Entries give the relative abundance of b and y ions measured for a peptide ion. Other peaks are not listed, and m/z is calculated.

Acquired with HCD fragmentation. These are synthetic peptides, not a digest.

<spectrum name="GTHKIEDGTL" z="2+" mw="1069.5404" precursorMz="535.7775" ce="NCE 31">
<mz_values>132.102 159.076 233.150 296.135 391.196 405.198 419.706 424.230 456.743 470.230 507.267 537.314 647.325 666.357 775.420 781.384 838.405 912.479 939.453</mz_values>
<intensity_values>100 56 75 41 38 10 33 38 97 89 14 49 46 40 25 62 49 33 62</intensity_values>
<ion>"y1" "b2" "y2" "b3" "b7^2+" "y4" "b8^2+" "b4" "y8^2+" "b9^2+" "y9^2+" "b5" "y6" "b6" "y7" "b7" "b8" "y8" "b9"</ion>
</spectrum>

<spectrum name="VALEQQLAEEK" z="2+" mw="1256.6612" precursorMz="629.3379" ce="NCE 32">
<mz_values>147.113 171.113 276.155 284.197 405.198 413.239 423.222 476.235 487.743 541.298 544.285 579.804 589.319 669.357 717.378 782.441 845.436 974.479 1087.563 1158.600</mz_values>
<intensity_values>14 100 28 26 22 8 6 55 3 2 8 1 36 3 24 1 39 56 35 18</intensity_values>
<ion>"y1" "b2" "y2" "b3" "y3" "b4" "y7^2+" "y4" "y8^2+" "b5" "y9^2+" "y10^2+" "y5" "b6" "y6" "b7" "y7" "y8" "y9" "y10"</ion>
</spectrum>

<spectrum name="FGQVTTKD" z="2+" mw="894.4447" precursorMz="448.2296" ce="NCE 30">
<mz_values>134.045 205.097 232.621 262.140 333.156 346.185 363.187 374.695 432.224 464.235 533.272 563.304 634.320 691.362 748.384</mz_values>
<intensity_values>7 47 3 47 70 7 39 1 11 85 2 68 2 26 100</intensity_values>
<ion>"y1" "b2" "y4^2+" "y2" "b3" "y6^2+" "y3" "y7^2+" "b4" "y4" "b5" "y5" "b6" "y6" "y7"</ion>
</spectrum>

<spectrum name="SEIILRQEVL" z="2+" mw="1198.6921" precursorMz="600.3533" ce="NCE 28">
<mz_values>132.102 217.082 231.170 330.166 443.250 485.272 556.334 644.373 712.435 757.457 840.494 870.541 969.536 983.625 1068.605</mz_values>
<intensity_values>23 91 20 52 19 23 3 32 17 66 10 83 100 58 31</intensity_values>
<ion>"y1" "b2" "y2" "b3" "b4" "b8^2+" "b5" "y5" "b6" "y6" "b7" "y7" "b8" "y8" "b9"</ion>
</spectrum>

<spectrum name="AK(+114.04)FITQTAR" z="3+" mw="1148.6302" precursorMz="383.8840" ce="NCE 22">
<mz_values>174.106 175.119 238.135 246.156 287.671 288.659 314.182 338.195 345.201 347.204 402.224 418.735 452.748 461.251 475.262 488.267 539.804 574.335 576.310 675.382 689.394 803.441 836.462</mz_values>
<intensity_values>5 13 3 18 2 12 18 14 4 100 2 2 2 63 92 1 3 55 83 12 4 3 4</intensity_values>
<ion>"y3^2+" "y1" "y4^2+" "y2" "b4^2+" "y5^2+" "b2" "b5^2+" "y6^2+" "y3" "b6^2+" "y7^2+" "b7^2+" "b3" "y4" "b8^2+" "y8^2+" "b4" "y5" "b5" "y6" "b6" "y7"</ion>
</spectrum>

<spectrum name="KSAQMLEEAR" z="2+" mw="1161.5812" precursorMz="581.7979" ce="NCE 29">
<mz_values>175.119 216.134 246.156 287.171 375.199 415.230 504.241 546.270 617.325 659.354 748.366 788.397 876.424 917.440 947.461 988.477 1034.494</mz_values>
<intensity_values>8 9 32 4 9 1 13 5 27 5 35 5 24 16 55 3 100</intensity_values>
<ion>"y1" "b2" "y2" "b3" "y3" "b4" "y4" "b5" "y5" "b6" "y6" "b7" "y7" "b8" "y8" "b9" "y9"</ion>
</spectrum>

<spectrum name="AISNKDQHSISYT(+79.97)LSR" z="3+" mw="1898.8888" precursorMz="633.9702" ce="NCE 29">
<mz_values>175.119 185.128 447.725 491.241 547.783 591.299 629.325 757.384 858.391 1006.461</mz_values>
<intensity_values>11 60 33 100 24 25 51 36 24 15</intensity_values>
<ion>"y1" "b2" "b8^2+" "b9^2+" "b10^2+" "b11^2+" "b6" "b7" "y14^2+" "y8"</ion>
</spectrum>

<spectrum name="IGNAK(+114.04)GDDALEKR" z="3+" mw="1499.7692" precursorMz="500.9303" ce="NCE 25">
<mz_values>171.113 175.119 273.174 285.156 303.214 308.692 356.193 366.206 432.257 443.207 452.230 545.341 573.299 598.331 608.818 616.378 665.839 694.350 731.405 770.379 885.406 903.453 956.443</mz_values>
<intensity_values>6 2 1 3 4 10 3 5 7 2 12 5 14 3 21 3 26 100 3 3 4 6 3</intensity_values>
<ion>"b2" "y1" "y4^2+" "b3" "y2" "y5^2+" "b4" "y6^2+" "y3" "b8^2+" "y8^2+" "y4" "y9^2+" "b5" "y10^2+" "y5" "y11^2+" "y12^2+" "y6" "b7" "b8" "y8" "b9"</ion>
</spectrum>

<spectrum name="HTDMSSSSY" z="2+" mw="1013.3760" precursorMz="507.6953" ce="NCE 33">
<mz_values>182.081 239.114 269.113 286.610 354.141 356.145 485.181 572.213 659.245 746.277 833.309</mz_values>
<intensity_values>100 23 44 4 19 3 29 23 14 12 9</intensity_values>
<ion>"y1" "b2" "y2" "b5^2+" "b3" "y3" "b4" "b5" "b6" "b7" "b8"</ion>
</spectrum>

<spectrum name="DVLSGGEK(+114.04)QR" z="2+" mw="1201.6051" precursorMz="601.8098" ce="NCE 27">
<mz_values>175.119 215.103 303.178 328.187 366.193 394.704 415.219 438.220 494.762 544.296 545.315 674.358 731.379 788.401 875.433 988.517 1028.501</mz_values>
<intensity_values>4 46 4 20 2 8 7 26 55 2 9 5 14 49 100 28 1</intensity_values>
<ion>"y1" "b2" "y2" "b3" "y5^2+" "y6^2+" "b4" "y7^2+" "y8^2+" "y9^2+" "y3" "y4" "y5" "y6" "y7" "y8" "b9"</ion>
</spectrum>

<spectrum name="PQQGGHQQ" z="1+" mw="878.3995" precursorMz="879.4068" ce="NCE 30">
<mz_values>226.119 354.177 412.194 468.220 469.215 526.237 605.279 654.295 733.338</mz_values>
<intensity_values>11 15 40 17 17 45 100 22 100</intensity_values>
<ion>"b2" "b3" "y3" "b5" "y4" "y5" "b6" "y6" "b7"</ion>
</spectrum>

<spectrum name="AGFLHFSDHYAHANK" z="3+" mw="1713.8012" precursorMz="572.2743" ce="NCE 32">
<mz_values>129.066 147.113 261.156 276.134 332.193 352.180 389.218 420.709 469.252 478.223 506.735 521.739 526.277 540.289 588.267 595.273 623.786 663.802 673.346 692.315 703.352 720.344 727.834 784.855 822.389 840.411 875.405 955.438 1012.464 1042.470 1175.527 1189.538 1246.564</mz_values>
<intensity_values>15 37 35 62 28 6 4 27 30 5 23 12 23 54 13 53 13 100 20 31 45 38 4 14 15 11 38 5 12 20 6 19 11</intensity_values>
<ion>"b2" "y1" "y2" "b3" "y3" "y6^2+" "b4" "y7^2+" "y4" "y8^2+" "b9^2+" "y9^2+" "b5" "y5" "b10^2+" "y10^2+" "b11^2+" "y11^2+" "b6" "b12^2+" "y6" "y12^2+" "b13^2+" "b14^2+" "y14^2+" "y7" "b8" "y8" "b9" "y9" "b10" "y10" "b11"</ion>
</spectrum>

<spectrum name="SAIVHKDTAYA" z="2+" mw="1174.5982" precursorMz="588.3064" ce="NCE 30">
<mz_values>159.076 253.118 272.160 371.229 403.196 452.730 462.251 509.272 543.783 636.383 668.325 805.384 852.457 904.452 923.495 1017.536</mz_values>
<intensity_values>30 100 32 9 22 39 27 31 64 10 27 88 19 49 59 11</intensity_values>
<ion>"b2" "y2" "b3" "b4" "y7^2+" "y8^2+" "b9^2+" "y9^2+" "b10^2+" "b6" "y6" "y7" "b8" "y8" "b9" "y9"</ion>
</spectrum>